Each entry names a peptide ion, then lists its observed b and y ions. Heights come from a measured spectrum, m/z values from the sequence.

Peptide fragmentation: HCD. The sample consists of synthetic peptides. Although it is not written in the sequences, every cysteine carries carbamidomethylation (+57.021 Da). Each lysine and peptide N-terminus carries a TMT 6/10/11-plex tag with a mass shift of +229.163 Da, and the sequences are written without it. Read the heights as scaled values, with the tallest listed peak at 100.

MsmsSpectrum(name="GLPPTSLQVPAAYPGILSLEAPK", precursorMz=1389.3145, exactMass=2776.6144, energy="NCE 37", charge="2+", peak_list=[(287.1917, 24, "b1"), (376.2757, 17, "y1"), (400.2757, 59, "b2"), (473.3285, 100, "y2"), (497.3285, 8, "b3"), (544.3656, 31, "y3"), (673.4082, 15, "y4"), (695.4290, 18, "b5"), (782.4610, 15, "b6"), (786.4922, 7, "y5"), (873.5243, 13, "y6"), (895.5450, 14, "b7"), (986.6083, 8, "y7"), (1023.6036, 43, "b8"), (1099.6924, 2, "y8"), (1122.6720, 32, "b9"), (1156.7139, 1, "y9"), (1189.6803, 3, "y21^2"), (1253.7666, 19, "y10"), (1290.7620, 3, "b11"), (1361.7991, 5, "b12"), (1416.8300, 4, "y11"), (1487.8671, 2, "y12"), (1524.8623, 5, "b13"), (1655.9570, 9, "y14")])

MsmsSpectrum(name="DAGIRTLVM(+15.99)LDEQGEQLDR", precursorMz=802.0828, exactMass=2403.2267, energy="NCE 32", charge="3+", peak_list=[(175.1190, 100, "y1"), (345.1971, 25, "b1"), (715.8974, 50, "b11^2"), (974.4537, 25, "y8")])

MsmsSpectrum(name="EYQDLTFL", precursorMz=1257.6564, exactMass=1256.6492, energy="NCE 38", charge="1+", peak_list=[(279.1703, 1, "y2"), (359.2128, 50, "b1"), (522.2761, 23, "b2"), (650.3347, 17, "b3"), (765.3616, 100, "b4"), (878.4457, 16, "b5"), (979.4934, 6, "b6"), (1126.5618, 1, "b7")])

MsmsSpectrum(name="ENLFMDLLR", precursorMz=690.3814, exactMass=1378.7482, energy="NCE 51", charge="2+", peak_list=[(175.1190, 100, "y1"), (288.2030, 11, "y2"), (359.2128, 44, "b1"), (401.2871, 35, "y3"), (473.2557, 89, "b2"), (516.3140, 2, "y4"), (586.3398, 55, "b3"), (647.3545, 2, "y5"), (733.4082, 24, "b4"), (794.4229, 2, "y6"), (864.4487, 3, "b5"), (907.5070, 3, "y7"), (979.4756, 12, "b6")])

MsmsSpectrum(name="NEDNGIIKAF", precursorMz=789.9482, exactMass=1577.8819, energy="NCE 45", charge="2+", peak_list=[(166.0863, 3, "y1"), (344.2131, 67, "b1"), (473.2557, 42, "b2"), (588.2827, 95, "b3"), (594.3813, 29, "y3"), (671.8902, 4, "b8^2"), (702.3256, 43, "b4"), (707.4653, 17, "y4"), (759.3470, 100, "b5"), (872.4312, 41, "b6"), (877.5709, 4, "y6"), (985.5152, 9, "b7"), (991.6138, 5, "y7")])

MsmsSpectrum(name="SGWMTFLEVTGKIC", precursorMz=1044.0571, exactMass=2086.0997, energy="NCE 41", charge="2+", peak_list=[(317.2022, 32, "b1"), (374.2237, 50, "b2"), (560.3030, 100, "b3"), (649.3904, 19, "y3"), (691.3435, 78, "b4"), (706.4119, 48, "y4"), (764.4092, 17, "y11^2"), (792.3912, 63, "b5"), (807.4596, 52, "y5"), (898.4945, 40, "b12^2"), (906.5280, 30, "y6"), (939.4596, 63, "b6"), (1035.5706, 45, "y7"), (1052.5437, 52, "b7"), (1148.6547, 11, "y8"), (1181.5863, 71, "b8"), (1280.6547, 27, "b9"), (1295.7230, 10, "y9")])

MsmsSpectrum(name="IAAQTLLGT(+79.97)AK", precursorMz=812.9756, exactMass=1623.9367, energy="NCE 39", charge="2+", peak_list=[(343.2543, 100, "b1"), (376.2757, 77, "y1"), (414.2914, 85, "b2"), (447.3128, 65, "y2"), (485.3285, 62, "b3"), (613.3871, 60, "b4"), (714.4348, 57, "b5"), (827.5188, 44, "b6"), (940.6029, 29, "b7"), (997.6243, 8, "b8")])

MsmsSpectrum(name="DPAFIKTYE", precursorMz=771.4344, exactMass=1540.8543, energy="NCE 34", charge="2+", peak_list=[(345.1971, 100, "b1"), (442.2499, 3, "b2"), (513.2870, 9, "b3"), (565.8524, 19, "b6^2"), (599.3395, 2, "y8^2"), (616.3762, 16, "b7^2"), (660.3555, 17, "b4"), (697.9078, 13, "b8^2"), (769.4293, 18, "y4"), (773.4395, 12, "b5"), (882.5134, 9, "y5"), (1029.5818, 7, "y6"), (1100.6189, 3, "y7"), (1197.6716, 38, "y8")])

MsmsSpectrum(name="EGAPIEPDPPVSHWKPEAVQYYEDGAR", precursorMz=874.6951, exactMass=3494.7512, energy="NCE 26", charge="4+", peak_list=[(303.1775, 8, "y3"), (487.2714, 15, "b3"), (697.4082, 10, "b5"), (787.7324, 3, "y18^3"), (820.0833, 100, "y19^3"), (826.4508, 28, "b6"), (871.4410, 5, "b14^2"), (877.9492, 5, "y13^2"), (890.7765, 5, "y21^3"), (970.9888, 5, "y14^2"), (971.4854, 5, "y23^3"), (1038.5305, 67, "b8"), (1039.5183, 44, "y15^2"), (1083.0343, 3, "y16^2"), (1181.0948, 5, "y18^2"), (1229.6212, 10, "y19^2"), (1335.6611, 3, "y21^2"), (1397.6332, 5, "y12")])

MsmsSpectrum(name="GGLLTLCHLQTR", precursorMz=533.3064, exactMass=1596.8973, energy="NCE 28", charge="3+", peak_list=[(175.1190, 16, "y1"), (276.1666, 15, "y2"), (327.6877, 64, "y5^2"), (344.2131, 4, "b2"), (404.2252, 58, "y3"), (407.7031, 63, "y6^2"), (457.2972, 56, "b3"), (464.2451, 25, "y7^2"), (514.7689, 27, "y8^2"), (517.3093, 94, "y4"), (541.3049, 55, "b8^2"), (570.3813, 80, "b4"), (597.8469, 21, "b9^2"), (654.3682, 100, "y5"), (656.3637, 5, "y11^2"), (661.8762, 16, "b10^2"), (671.4290, 100, "b5"), (712.4001, 6, "b11^2"), (784.5130, 48, "b6"), (814.3988, 89, "y6"), (927.4829, 26, "y7"), (944.5436, 32, "b7"), (1028.5305, 10, "y8")])

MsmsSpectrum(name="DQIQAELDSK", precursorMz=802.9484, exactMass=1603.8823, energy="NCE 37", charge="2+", peak_list=[(345.1971, 61, "b1"), (376.2757, 21, "y1"), (446.2529, 4, "y6^2"), (463.3078, 100, "y2"), (473.2557, 75, "b2"), (578.3347, 21, "y3"), (586.3398, 38, "b3"), (691.4188, 20, "y4"), (714.3984, 41, "b4"), (785.4355, 22, "b5"), (820.4614, 14, "y5"), (891.4985, 22, "y6"), (914.4781, 26, "b6"), (1019.5571, 13, "y7"), (1027.5621, 7, "b7"), (1132.6411, 7, "y8"), (1142.5891, 24, "b8"), (1229.6211, 3, "b9"), (1260.6997, 5, "y9")])